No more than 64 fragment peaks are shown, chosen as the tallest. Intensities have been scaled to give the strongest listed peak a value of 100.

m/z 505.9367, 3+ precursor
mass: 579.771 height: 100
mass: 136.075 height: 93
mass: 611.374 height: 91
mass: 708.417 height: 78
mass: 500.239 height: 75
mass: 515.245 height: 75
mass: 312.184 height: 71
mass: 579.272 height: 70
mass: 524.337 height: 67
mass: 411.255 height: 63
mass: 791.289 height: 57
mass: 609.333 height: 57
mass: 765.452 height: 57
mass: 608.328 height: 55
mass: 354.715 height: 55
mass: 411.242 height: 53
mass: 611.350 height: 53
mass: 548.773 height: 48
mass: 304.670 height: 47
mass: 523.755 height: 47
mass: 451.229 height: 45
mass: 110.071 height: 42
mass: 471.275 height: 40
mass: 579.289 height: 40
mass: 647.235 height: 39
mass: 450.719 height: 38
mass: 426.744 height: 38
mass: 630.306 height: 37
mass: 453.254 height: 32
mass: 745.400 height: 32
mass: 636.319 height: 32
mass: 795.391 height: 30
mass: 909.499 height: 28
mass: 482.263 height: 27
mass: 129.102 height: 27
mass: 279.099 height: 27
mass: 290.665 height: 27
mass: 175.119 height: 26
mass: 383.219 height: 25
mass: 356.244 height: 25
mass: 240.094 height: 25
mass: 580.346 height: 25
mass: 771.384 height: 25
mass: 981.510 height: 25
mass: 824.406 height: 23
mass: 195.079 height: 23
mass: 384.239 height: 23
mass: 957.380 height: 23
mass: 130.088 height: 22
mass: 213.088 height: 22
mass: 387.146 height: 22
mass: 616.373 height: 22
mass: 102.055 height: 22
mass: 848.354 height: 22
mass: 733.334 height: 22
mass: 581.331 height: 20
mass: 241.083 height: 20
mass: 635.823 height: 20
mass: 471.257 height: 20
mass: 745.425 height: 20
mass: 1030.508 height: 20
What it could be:
1. RNISHYEEQLVK	0.99
Mods: none | Monoisotopic mass: 1514.7841 Da | Matched intensity: 36% | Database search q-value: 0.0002 | Protein: cAMP-dependent protein kinase type II-alpha regulatory subunit (PRKAR2A, P13861) | Location: 380-391 | Neutral mass: 1514.788 Da | Order not shown by the fragments: R1-I3, V11-K12
Peak labels: 102.055 -> imm(E) | 110.071 -> imm(H) | 129.102 -> y(1)-H2O | 130.088 -> y(1)-NH3 | 136.075 -> imm(Y) | 304.670 -> b(5)++ | 356.244 -> a(3) | 384.239 -> b(3) | 450.719 -> b(7)++ | 453.254 -> b(4)-H2O | 471.275 -> b(4) | 500.239 -> int EEQL | 515.245 -> b(8)++ | 579.272 -> b(9)++ | 579.771 -> b(9)++ 13C | 608.328 -> b(5) | 616.373 -> y(5) | 635.823 -> b(10)++ | 745.400 -> y(6) | 771.384 -> b(6)

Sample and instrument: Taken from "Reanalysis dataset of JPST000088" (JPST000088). In terms of species, the sample is from Homo sapiens. The protease here was trypsin. MS instrument: TripleTOF 5600.